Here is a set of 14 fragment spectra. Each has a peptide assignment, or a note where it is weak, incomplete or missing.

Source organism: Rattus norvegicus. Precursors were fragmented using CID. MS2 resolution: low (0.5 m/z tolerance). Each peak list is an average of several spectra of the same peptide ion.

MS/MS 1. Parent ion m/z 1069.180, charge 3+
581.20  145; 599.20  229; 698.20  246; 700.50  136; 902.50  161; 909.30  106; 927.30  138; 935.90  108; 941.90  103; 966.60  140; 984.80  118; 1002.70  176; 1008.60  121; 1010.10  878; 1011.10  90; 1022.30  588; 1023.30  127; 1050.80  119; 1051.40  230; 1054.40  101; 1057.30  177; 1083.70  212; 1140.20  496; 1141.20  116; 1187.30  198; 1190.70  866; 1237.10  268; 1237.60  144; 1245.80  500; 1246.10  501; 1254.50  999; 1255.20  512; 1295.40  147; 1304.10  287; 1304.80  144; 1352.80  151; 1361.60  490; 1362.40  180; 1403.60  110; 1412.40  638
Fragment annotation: y12(2+) = 700.50, y15(2+) +YLQ = 902.50, y16(2+) +Q = 966.60, y17(2+) +S = 1010.10, y18(2+) +F = 1083.70, y19(2+) +L = 1140.20, y20(2+) +T = 1190.70, y21(2+) +Q = 1254.50, y22(2+) +V = 1304.10, y23(2+) +D = 1361.60, y24(2+) +T = 1412.40, y24(3+) = 941.90, y25(3+) +E = 984.80, y26(3+) +A = 1008.60, b6 = 599.20, b7 +V = 698.20, b9 +QT = 927.30, b11 +LF = 1187.30, b19(2+) = 1054.40, y23-H2O(2+) = 1352.80, b6-H2O = 581.20, b9-H2O = 909.30
Peptide candidates: {"Q[Gln->pyro-Glu]AAETDVQTLFSQYLQSLTDYGKDLMEK": 0.90}
Elemental formula: C141H217N33O50S
Matched intensity: 62%

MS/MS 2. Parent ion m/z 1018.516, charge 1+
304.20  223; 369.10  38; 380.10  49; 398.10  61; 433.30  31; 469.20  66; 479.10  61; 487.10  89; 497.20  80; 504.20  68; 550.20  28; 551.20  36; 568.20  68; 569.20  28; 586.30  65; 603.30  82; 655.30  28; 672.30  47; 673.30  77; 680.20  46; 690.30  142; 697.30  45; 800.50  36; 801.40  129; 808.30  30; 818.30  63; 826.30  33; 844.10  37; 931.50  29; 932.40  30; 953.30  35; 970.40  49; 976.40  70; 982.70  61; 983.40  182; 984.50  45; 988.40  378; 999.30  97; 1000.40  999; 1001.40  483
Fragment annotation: y2 +ER = 304.20, y4 +AE = 504.20, y5 +V = 603.30, y6 +S = 690.30, y8 +LQ = 931.50, y7-NH3 = 801.40, b5-H2O = 497.20, b7-H2O = 697.30, precursor-H2O = 1000.40
Peptide candidates: {"SLQSVAEER": 0.99}
Elemental formula: C41H71N13O17
Matched intensity: 42%

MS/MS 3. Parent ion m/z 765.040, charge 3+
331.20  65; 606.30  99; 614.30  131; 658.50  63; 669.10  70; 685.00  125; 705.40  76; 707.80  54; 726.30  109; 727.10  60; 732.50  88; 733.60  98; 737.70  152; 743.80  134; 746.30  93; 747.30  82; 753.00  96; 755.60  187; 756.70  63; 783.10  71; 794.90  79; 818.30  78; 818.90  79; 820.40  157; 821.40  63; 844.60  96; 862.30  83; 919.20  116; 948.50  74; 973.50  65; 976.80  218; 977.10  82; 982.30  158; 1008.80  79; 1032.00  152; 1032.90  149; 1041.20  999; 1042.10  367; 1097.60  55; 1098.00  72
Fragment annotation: y3 +PSK = 331.20, y5 +QM[Oxidation] = 606.30, y6 +V = 705.40, y7 +D = 820.40, y8 +Q = 948.50, y11(2+) +KM[Oxidation]L = 669.10, y12(2+) +D = 726.30, y13(2+) +L = 783.10, y14(2+) +A = 818.30, y15(2+) +S = 862.30, y16(2+) +N = 919.20, y17(2+) +D = 976.80, y18(2+) +E = 1041.20, y19(2+) +L = 1097.60, b6 = 658.50, b13(2+) = 737.70, b14(2+) +D = 794.90, b15(2+) +V = 844.60, b17(2+) +QM[Oxidation] = 982.30, y18-H2O(2+) = 1032.00, y7 13C = 821.40
Peptide candidates: {"VLEDNSALDKM[Oxidation]LQDVQM[Oxidation]PSK": 0.99}
Elemental formula: C95H161N25O36S2
Matched intensity: 59%

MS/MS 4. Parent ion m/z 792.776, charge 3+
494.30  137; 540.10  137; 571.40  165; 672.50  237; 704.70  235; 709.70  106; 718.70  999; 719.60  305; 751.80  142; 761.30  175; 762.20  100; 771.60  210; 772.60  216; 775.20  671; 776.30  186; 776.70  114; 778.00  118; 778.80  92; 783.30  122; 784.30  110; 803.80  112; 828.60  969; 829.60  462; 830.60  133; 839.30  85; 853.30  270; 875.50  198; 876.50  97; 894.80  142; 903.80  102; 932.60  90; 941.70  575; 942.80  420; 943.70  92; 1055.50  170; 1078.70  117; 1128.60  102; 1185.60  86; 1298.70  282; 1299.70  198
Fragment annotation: y5 = 571.40, y6 +T = 672.50, y7 +V = 771.60, y8 +G = 828.60, y9 +L = 941.70, y10 +H = 1078.70, y10(2+) = 540.10, y15(2+) = 751.80, y21(2+) = 1055.50, b4 = 494.30, b8 = 875.50, b9 +G = 932.60, b11 +PV = 1128.60, b12 +G = 1185.60, b13 +L = 1298.70, b14(2+) +H = 718.70, b15(2+) +L = 775.20, b16(2+) +G = 803.80, b17(2+) +V = 853.30, b18(2+) +T = 903.80, b18-H2O(2+) = 894.80, b8 13C = 876.50, y9 13C = 942.80, b13 13C = 1299.70
Peptide candidates: {"Q[Gln->pyro-Glu]RPEPQGVGPVGLHLGVTPSVLR": 0.99}
Elemental formula: C106H174N32O30
Matched intensity: 71%

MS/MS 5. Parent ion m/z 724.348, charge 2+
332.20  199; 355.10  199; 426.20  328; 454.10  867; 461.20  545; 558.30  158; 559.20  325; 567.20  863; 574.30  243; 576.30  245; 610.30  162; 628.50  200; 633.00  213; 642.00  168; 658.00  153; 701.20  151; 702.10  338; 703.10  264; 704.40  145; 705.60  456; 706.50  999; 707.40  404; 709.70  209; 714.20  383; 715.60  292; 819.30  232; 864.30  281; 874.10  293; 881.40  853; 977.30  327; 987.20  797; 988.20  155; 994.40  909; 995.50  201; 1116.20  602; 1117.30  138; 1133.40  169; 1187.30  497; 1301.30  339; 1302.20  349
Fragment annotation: y3 +ANK = 332.20, y4 +E = 461.20, y5 +L = 574.30, y7 +C[Carbamidomethyl]F = 881.40, y8 +L = 994.40, b3 +Q[Gln->pyro-Glu]QD = 355.10, b4 +V = 454.10, b5 +L = 567.20, b7 +C[Carbamidomethyl]F = 874.10, b8 +L = 987.20, b9 +E = 1116.20, b10 +A = 1187.30, b11 +N = 1301.30, y6-NH3 = 704.40, y7-NH3 = 864.30, b8 13C = 988.20, y8 13C = 995.50, b9 13C = 1117.30
Peptide candidates: {"Q[Gln->pyro-Glu]QDVLC[Carbamidomethyl]FLEANK": 0.99}
Elemental formula: C63H98N16O21S
Matched intensity: 55%

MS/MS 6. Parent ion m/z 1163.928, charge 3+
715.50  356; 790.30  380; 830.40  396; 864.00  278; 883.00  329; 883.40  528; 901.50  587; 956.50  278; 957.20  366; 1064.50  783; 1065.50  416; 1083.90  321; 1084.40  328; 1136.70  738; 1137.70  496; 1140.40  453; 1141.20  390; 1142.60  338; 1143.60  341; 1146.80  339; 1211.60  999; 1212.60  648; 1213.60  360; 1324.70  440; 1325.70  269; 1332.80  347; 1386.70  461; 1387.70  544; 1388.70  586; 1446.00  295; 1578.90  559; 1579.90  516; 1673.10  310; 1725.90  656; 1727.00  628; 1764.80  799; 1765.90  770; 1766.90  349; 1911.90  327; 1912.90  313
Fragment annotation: y6 = 715.50, y7 +D = 830.40, y8 +A = 901.50, y9 +Y = 1064.50, y10 +F = 1211.60, y11 +I = 1324.70, y15 = 1764.80, y15(2+) = 883.00, y16 +F = 1911.90, b10 = 1136.70, b12 +PV = 1332.80, b14 +FV = 1578.90, b15 +F = 1725.90, b19(2+) = 1083.90, b20(2+) +I = 1140.40, b24(2+) = 1388.70, b25(2+) +D = 1446.00, y16(2+) or y25(3+) = 956.50, y9 13C = 1065.50, b10 13C = 1137.70, y10 13C = 1212.60, y11 13C = 1325.70, b14 13C = 1579.90, b15 13C = 1727.00, y15 13C = 1765.90, y16 13C = 1912.90
Peptide candidates: {"RQPELVEGNLPVFVFPTELIFYADDQSTHK": 0.90}
Elemental formula: C161H241N39O48
Matched intensity: 71%

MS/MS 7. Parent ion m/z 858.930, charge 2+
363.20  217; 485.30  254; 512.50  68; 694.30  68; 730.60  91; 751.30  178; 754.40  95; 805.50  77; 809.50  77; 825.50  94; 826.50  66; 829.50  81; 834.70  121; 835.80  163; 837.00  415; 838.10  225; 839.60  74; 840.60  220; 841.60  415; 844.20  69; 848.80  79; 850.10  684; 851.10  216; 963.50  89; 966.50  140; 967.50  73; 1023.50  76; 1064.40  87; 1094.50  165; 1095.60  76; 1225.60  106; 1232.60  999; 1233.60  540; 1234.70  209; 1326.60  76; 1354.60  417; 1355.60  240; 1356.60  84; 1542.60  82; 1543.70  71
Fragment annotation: y3 +MGR = 363.20, y6 +AME = 694.30, y7 +G = 751.30, y9 +VL = 963.50, y10 +T = 1064.40, y12 +PA = 1232.60, y14(2+) +AR = 730.60, b4 = 485.30, b7 +PAT = 754.40, b9 +VL = 966.50, b10 +G = 1023.50, b10(2+) = 512.50, b11 +A = 1094.50, b12 +M = 1225.60, b13 +E = 1354.60, b15 +MG = 1542.60, a8 = 825.50, a13 = 1326.60, precursor-H2O(2+) = 850.10, b9 13C = 967.50, b11 13C = 1095.60, y12 13C = 1233.60, b13 13C = 1355.60, b15 13C = 1543.70
Peptide candidates: {"[Acetyl]-SQARPATVLGAMEMGR": 0.99}
Elemental formula: C70H121N23O23S2
Matched intensity: 66%

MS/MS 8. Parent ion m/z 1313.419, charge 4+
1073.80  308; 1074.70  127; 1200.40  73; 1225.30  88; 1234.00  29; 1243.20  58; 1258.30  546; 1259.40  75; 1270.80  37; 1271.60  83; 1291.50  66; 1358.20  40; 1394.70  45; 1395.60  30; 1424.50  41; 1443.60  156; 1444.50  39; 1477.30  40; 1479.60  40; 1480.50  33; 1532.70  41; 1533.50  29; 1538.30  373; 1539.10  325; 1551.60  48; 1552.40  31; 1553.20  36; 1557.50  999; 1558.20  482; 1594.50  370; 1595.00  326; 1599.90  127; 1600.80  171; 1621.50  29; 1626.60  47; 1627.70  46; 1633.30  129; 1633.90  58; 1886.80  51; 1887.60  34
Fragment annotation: y14 = 1394.70, y21(2+) = 1073.80, y35(3+) = 1258.30, y44(3+) = 1538.30, y45(3+) +G = 1557.50, y46(3+) +Q = 1599.90, y47(3+) +V = 1633.30, b30(2+) = 1553.20, y14 13C = 1395.60
Peptide candidates: {"VALAVQGPSTGAQVTVPENVENQNYGRPIDPSEIVPEPKPASPGADEIQGK": 0.60}

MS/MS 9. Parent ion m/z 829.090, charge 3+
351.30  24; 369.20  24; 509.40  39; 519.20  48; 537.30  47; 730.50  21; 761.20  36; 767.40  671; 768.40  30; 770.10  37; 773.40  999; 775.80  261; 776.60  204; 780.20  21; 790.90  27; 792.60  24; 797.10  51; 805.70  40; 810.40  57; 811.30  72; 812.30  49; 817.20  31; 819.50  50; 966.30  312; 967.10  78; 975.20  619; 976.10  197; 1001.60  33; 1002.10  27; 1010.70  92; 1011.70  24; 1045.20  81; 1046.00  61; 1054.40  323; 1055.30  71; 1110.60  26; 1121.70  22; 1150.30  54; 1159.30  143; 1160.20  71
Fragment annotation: y4 = 509.40, y15(2+) = 770.10, y16(2+) +A = 805.70, y19(2+) +PLE = 975.20, y20(2+) +A = 1010.70, y21(2+) +S = 1054.40, y22(2+) +I = 1110.60, y23(2+) +P = 1159.30, y23(3+) = 773.40, b6 = 537.30, b23(2+) = 1121.70, y21-H2O(2+) = 1045.20, b6-H2O = 519.20
Peptide candidates: {"PAPISAPLEAPGSATTEDVGDHKPK": 0.90}
Elemental formula: C108H173N29O38
Matched intensity: 49%

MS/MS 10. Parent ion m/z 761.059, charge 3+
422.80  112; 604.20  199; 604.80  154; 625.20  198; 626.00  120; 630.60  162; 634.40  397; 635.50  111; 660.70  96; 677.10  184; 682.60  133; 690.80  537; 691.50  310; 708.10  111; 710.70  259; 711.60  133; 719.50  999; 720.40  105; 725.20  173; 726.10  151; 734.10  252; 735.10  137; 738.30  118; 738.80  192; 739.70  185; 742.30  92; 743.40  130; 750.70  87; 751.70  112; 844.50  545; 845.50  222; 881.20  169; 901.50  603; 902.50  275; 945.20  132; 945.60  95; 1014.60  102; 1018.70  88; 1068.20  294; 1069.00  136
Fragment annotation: y10(2+) = 634.40, y11(2+) +L = 690.80, y12(2+) +G = 719.50, b8 = 844.50, b8(2+) = 422.80, b9 +G = 901.50, b10 +L = 1014.60, b18(2+) = 1018.70, b13(2+) or y12-H2O(2+) = 710.70, b19(2+) or y19-H2O(2+) = 1068.20, b8 13C = 845.50, b9 13C = 902.50
Peptide candidates: {"QSGTHGYLGLNYQQVEFLVK": 0.90}
Elemental formula: C104H157N27O31
Matched intensity: 51%

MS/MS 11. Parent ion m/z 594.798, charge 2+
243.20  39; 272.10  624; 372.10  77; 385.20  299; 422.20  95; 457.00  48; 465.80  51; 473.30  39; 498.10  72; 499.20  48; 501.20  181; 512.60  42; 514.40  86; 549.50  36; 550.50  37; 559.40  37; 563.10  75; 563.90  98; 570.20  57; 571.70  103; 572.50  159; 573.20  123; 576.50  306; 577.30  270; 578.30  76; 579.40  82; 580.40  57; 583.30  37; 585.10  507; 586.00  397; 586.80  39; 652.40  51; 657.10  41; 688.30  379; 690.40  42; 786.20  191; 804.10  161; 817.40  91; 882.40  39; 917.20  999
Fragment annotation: y2 +PR = 272.10, y3 +L = 385.20, y4 +E = 514.40, y6 +SS = 688.30, y7 +E = 817.40, y8(2+) +L = 465.80, b3 +Q[Gln->pyro-Glu]FL = 372.10, b4 +E = 501.20, y5-H2O = 583.30, b5-H2O = 570.20, b7-H2O = 786.20, a4 = 473.30
Peptide candidates: {"Q[Gln->pyro-Glu]FLESSELPR": 0.99}
Elemental formula: C53H81N13O18
Matched intensity: 34%

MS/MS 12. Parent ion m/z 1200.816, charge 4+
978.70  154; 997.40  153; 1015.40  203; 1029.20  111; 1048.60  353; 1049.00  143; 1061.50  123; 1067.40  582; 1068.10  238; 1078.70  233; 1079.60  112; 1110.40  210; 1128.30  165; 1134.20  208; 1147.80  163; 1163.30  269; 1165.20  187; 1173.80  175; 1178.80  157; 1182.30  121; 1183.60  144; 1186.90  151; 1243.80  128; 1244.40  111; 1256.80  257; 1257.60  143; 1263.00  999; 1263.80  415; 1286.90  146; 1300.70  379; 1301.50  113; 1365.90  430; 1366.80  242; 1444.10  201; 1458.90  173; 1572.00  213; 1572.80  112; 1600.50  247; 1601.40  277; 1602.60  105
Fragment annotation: y17(2+) = 978.70, y18(2+) +T = 1029.20, y19(2+) +V = 1078.70, y23(2+) = 1286.90, y25(2+) +GT = 1365.90, y27(2+) +GE = 1458.90, y29(2+) +PE = 1572.00, y29(3+) = 1048.60, y30(2+) +G = 1600.50, y30(3+) = 1067.40, y37(3+) = 1263.00, y38(3+) +I = 1300.70, b10 = 1015.40, b10-H2O = 997.40
Peptide candidates: {"TEGAIDDSLIGGNASAEGPEGEGTESTVVTGVDIVMNHHLQETSFTK": 0.90}
Elemental formula: C201H319N55O79S
Matched intensity: 48%

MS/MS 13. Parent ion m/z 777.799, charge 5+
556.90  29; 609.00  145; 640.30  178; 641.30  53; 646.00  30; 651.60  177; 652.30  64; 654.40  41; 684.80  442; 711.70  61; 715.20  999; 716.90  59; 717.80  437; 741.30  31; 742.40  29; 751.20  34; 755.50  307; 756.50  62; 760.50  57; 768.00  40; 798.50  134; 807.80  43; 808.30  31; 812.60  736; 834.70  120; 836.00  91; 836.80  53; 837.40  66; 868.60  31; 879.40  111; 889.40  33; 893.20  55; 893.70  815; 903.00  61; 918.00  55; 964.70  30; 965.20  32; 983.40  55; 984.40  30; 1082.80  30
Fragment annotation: y16(2+) = 834.70, y17(3+) +R = 609.00, y18(3+) +Q = 651.60, y19(3+) +V = 684.80, y20(3+) +V = 717.80, y21(3+) +L = 755.50, y22(3+) +E = 798.50, y23(3+) +L = 836.00, b5 = 640.30, b5 13C = 641.30
Peptide candidates: {"WEPQVPEQWAELELVVQRPGPVSAHSPC[Carbamidomethyl]GHVLPR": 0.90}
Elemental formula: C175H266N50O49S
Matched intensity: 35%

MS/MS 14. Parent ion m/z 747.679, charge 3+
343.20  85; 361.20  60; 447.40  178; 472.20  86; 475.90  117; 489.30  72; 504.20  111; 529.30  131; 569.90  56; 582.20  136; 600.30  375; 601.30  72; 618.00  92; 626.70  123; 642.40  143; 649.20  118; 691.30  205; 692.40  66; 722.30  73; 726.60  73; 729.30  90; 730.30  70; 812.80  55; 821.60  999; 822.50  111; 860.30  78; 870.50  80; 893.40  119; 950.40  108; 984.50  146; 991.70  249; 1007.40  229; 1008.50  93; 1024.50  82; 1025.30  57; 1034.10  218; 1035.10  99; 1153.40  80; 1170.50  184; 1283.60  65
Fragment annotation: y2 +WR = 361.20, y3 +Q = 489.30, y4 +C[Carbamidomethyl] = 649.20, y6 +PF = 893.40, y6(2+) = 447.40, y7 +G = 950.40, y7(2+) = 475.90, y8 +G = 1007.40, y8(2+) = 504.20, y9(2+) +M = 569.90, y10(2+) +N = 626.70, y11(2+) +E = 691.30, y13(2+) +FL = 821.60, y17(2+) = 991.70, b7 = 600.30, b9 +FL = 860.30, b12(2+) +ENM = 618.00, b19(2+) = 1034.10, y2-H2O = 343.20, y3-NH3 = 472.20, b7-H2O = 582.20, b8-H2O = 729.30, b7 13C = 601.30, y8 13C = 1008.50
Peptide candidates: {"TSAPSGVFLENMGGPFC[Carbamidomethyl]QWR": 0.99}
Elemental formula: C99H145N27O29S2
Matched intensity: 73%